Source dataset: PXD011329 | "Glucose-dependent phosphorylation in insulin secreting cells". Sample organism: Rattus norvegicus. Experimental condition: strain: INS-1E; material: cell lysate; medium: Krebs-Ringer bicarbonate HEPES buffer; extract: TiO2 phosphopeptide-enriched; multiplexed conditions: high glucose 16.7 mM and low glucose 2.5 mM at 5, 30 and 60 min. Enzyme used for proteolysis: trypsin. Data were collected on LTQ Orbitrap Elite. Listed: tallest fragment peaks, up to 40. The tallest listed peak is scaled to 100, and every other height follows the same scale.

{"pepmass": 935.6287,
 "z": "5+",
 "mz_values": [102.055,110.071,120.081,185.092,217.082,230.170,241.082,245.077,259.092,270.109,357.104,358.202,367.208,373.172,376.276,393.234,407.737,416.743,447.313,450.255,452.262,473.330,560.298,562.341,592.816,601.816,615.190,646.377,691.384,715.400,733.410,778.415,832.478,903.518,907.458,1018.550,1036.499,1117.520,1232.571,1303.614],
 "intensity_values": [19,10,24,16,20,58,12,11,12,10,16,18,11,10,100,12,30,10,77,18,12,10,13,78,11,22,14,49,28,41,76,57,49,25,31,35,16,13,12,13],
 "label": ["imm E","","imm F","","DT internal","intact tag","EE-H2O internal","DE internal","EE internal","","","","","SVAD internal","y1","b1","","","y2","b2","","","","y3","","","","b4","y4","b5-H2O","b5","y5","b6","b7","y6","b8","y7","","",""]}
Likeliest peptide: (+229.16)-YGPVSVADTT(+79.97)GSGAADAK(+229.16)DDDDIDLFGSDDEEESEDAK(+229.16)
Estimated confidence: 35%
Other candidates: (+229.16)-YGPVSVADTTGS(+79.97)GAADAK(+229.16)DDDDIDLFGSDDEEESEDAK(+229.16), probability 25%; (+229.16)-YGPVSVADTTGSGAADAK(+229.16)DDDDIDLFGS(+79.97)DDEEESEDAK(+229.16), probability 25%; (+229.16)-YGPVSVADT(+79.97)TGSGAADAK(+229.16)DDDDIDLFGSDDEEESEDAK(+229.16), probability 5%
The peaks do not settle the modification site.
From protein: Elongation factor 1-beta (Eef1b2, A6IPG1)
Protein's organism: Rattus norvegicus
Measured neutral mass: 4673.107 Da